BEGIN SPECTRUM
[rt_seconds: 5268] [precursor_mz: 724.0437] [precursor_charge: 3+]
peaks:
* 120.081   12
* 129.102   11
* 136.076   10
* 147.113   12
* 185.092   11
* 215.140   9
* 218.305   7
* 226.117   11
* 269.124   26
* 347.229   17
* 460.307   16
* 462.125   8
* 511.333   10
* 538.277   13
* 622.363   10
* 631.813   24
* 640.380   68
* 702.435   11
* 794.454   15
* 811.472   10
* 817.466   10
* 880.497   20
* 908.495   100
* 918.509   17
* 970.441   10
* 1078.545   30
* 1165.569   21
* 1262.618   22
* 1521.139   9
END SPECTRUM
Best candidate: ELRIQPGNPSC[+57.0215]TDLELSLK [firm, 99%]
Mods: carbamidomethylation on C11
Calculated monoisotopic mass: 2169.1100 Da
Mass error: -0.3 ppm
Bonds covered: 11 of 18
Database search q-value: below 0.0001
Observed mass: 2169.109 Da
Peak assignments:
  129.10 y1-18
  147.11 y1
  185.09 int(PS)
  215.14 a2
  226.12 int(QP)
  269.12 int(PGN)
  347.23 y3
  460.31 y4
  511.33 int(LRIQ)
  538.28 b10-17^2
  622.36 b5-18
  631.81 y11^2
  640.38 b5
  702.44 y6
  794.45 b7
  817.47 y7
  880.50 a8
  908.50 b8
  918.51 y8
  1078.55 y9
  1165.57 y10
  1262.62 y11

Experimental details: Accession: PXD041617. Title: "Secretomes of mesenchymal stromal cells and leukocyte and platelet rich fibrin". This one is from Homo sapiens. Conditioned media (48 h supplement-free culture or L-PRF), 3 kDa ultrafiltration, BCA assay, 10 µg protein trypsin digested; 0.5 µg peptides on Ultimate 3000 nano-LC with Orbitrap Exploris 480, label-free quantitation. Recorded for this sample: material: L-PRF conditioned medium; extract: conditioned medium, 3 kDa ultrafiltration. For digestion, trypsin was used. How were the ions fragmented? By HCD.